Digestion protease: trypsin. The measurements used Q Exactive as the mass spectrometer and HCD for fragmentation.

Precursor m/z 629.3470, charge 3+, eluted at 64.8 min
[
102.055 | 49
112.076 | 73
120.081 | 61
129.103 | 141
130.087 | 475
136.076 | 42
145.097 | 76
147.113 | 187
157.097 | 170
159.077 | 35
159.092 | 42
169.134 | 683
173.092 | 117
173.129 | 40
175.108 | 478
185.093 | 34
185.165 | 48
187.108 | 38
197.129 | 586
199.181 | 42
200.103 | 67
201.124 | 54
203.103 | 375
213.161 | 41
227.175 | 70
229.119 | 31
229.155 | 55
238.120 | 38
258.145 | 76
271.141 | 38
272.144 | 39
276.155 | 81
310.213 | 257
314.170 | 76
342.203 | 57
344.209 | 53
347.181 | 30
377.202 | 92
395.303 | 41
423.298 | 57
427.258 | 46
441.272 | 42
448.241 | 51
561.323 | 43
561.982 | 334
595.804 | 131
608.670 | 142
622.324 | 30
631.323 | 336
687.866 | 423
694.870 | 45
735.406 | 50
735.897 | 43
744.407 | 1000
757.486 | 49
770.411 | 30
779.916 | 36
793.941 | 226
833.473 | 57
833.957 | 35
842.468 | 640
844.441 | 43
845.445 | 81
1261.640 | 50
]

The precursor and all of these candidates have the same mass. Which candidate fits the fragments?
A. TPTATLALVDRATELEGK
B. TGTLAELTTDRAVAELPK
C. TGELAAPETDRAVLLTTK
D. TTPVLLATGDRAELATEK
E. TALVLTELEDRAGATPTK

D - TTPVLLATGDRAELATEK. b and y ions with a match: 2 for A, 2 for B, 3 for C, 13 for D and 2 for E.

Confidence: 99%
What each peak is: y14++ = 744.407, PV-CO internal = 169.134, y16++ = 842.468, PV internal = 197.129, a2 = 175.108, y1-NH3 = 130.087, y13++ = 687.866, b2 = 203.103, y12++ = 631.323, y16+++ = 561.982, PVL internal = 310.213, y15++ = 793.941, y1 = 147.113, y1-H2O = 129.103, y11++ = 595.804, AT internal = 173.092, y3 = 377.202, y2 = 276.155, y2-H2O = 258.145, AEL internal = 314.170, AT-CO internal = 145.097, LL internal = 227.175, PVLL internal = 423.298, y4 = 448.241, y14-H2O++ = 735.406, y12 = 1261.640, E immonium = 102.055, VL-CO internal = 185.165, y5 = 561.323, y14-NH3++ = 735.897, LL-CO internal = 199.181, VL internal = 213.161, TG internal = 159.077, y16-NH3++ = 833.957, b2-H2O = 185.093, y12-H2O++ = 622.324